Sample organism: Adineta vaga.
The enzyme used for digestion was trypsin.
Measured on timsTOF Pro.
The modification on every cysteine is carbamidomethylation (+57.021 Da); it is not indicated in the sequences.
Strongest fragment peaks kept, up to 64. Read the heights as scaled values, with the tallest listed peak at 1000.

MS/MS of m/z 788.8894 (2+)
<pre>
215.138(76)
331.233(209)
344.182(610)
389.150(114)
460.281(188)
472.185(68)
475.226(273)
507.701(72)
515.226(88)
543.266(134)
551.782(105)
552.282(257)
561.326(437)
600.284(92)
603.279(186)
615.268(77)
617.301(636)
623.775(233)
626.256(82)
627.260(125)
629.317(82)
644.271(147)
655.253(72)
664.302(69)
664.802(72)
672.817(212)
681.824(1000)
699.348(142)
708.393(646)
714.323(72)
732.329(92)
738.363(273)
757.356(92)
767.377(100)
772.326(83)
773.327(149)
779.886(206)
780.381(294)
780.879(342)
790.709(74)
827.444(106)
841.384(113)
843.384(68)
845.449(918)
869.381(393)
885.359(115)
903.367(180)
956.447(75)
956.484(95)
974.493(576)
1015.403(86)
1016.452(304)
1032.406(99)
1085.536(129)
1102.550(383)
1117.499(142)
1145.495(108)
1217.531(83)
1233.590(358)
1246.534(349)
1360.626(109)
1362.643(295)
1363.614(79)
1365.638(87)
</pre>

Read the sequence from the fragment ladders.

Neutral precursor mass: 1575.764 Da, from m/z 788.8894 at charge 2+.

The y series is read from the C-terminus and starts from water plus a proton (19.018):
y? 331.233: +312.215 = maybe R + R
y? 460.281: +129.048 = E
y? 561.326: +101.045 = T
y? 708.393: +147.067 = F
y? 845.449: +137.056 = H
y? 974.493: +129.044 = E
y? 1102.550: +128.057 = Q
y? 1233.590: +131.040 = M
y? 1362.643: +129.053 = E
From the final y ion to the full peptide (MH+): 214.13 = a gap (could be L/I + T, in either order)

Start at 1.007 (a proton) and follow the b series from the N-terminus:
b2 215.138: +214.131 = a gap (could be L/I + T, in either order)
b3 344.182: +129.044 = E
b4 475.226: +131.044 = M
b5 603.279: +128.053 = Q
b6 732.329: +129.050 = E
b7 869.381: +137.052 = H
b8 1016.452: +147.071 = F
b9 1117.499: +101.047 = T
b10 1246.534: +129.035 = E
(MH+ - H2O) less the final b ion: 312.23 = unidentified residues

The steps fix <214.131>EMQEHFTE<312.215>, where a mass stands for residues that they leave open.

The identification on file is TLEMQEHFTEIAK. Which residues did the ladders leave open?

214.131 Da is TL, whose residues add up to 214.132.
312.215 Da is IAK, whose residues add up to 312.216.
Its calculated mass is 1575.760 Da, and the precursor gives 1575.764.

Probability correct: 99%
Fragment matches: 331.233: y3 | 460.281: y4 | 561.326: y5 | 708.393: y6 | 845.449: y7 | 974.493: y8 | 1102.550: y9 | 551.782: y9 2+ | 1233.590: y10 | 617.301: y10 2+ | 1362.643: y11 | 681.824: y11 2+ | 738.363: y12 2+ | 215.138: b2 | 344.182: b3 | 475.226: b4 | 603.279: b5 | 732.329: b6 | 869.381: b7 | 1016.452: b8 | 1117.499: b9 | 1246.534: b10 | 623.775: b10 2+ | 827.444: y7-H2O | 956.484: y8-H2O | 1085.536: y9-NH3 | 543.266: y9-NH3 2+ | 672.817: y11-H2O 2+ | 714.323: b6-H2O | 615.268: b10-NH3 2+ | 841.384: a7 | 779.886: precursor-H2O 2+ | 780.381: precursor-NH3 2+ | 389.150: int. EMQ | 515.226: int. EHFT | 780.879: precursor-NH3 2+ iso1